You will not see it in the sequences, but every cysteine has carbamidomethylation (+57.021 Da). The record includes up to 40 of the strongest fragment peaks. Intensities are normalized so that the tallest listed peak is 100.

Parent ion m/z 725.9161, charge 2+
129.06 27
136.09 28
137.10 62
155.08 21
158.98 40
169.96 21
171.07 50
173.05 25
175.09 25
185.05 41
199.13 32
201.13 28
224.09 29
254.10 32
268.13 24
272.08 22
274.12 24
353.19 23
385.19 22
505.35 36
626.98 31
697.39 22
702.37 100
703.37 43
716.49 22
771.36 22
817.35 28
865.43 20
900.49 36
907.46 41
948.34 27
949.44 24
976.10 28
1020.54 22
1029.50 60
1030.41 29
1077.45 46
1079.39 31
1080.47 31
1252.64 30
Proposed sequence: VVSK(+8)EESIVSSLR(+10) [99%]
Modified residues: a heavy SILAC label on K4 and a heavy SILAC label on R13
Mass error: +1.3 ppm
Matched intensity: 29%
Cleavages seen: 6 of 12
Protein: ADP-ribosylation factor GTPase-activating protein 3 (ARFGAP3, Q9NP61)
Organism: Homo sapiens
Measured neutral mass: 1449.818 Da
Order not fixed by the main ion series: S3-K4, S7-S10, S11-L12
Fragment matches: 171.07 is a2 | 185.05 is y1 | 199.13 is b2 | 268.13 is b3-18 | 385.19 is y3 | 626.98 is y11^2+ | 771.36 is y7 | 900.49 is y8 | 1029.50 is y9 | 1030.41 is y9 isotope | 1252.64 is y11

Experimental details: The sample material stems from Homo sapiens. The measurements were made on Orbitrap Fusion. The fragment scans are low resolution (about ±0.5 m/z).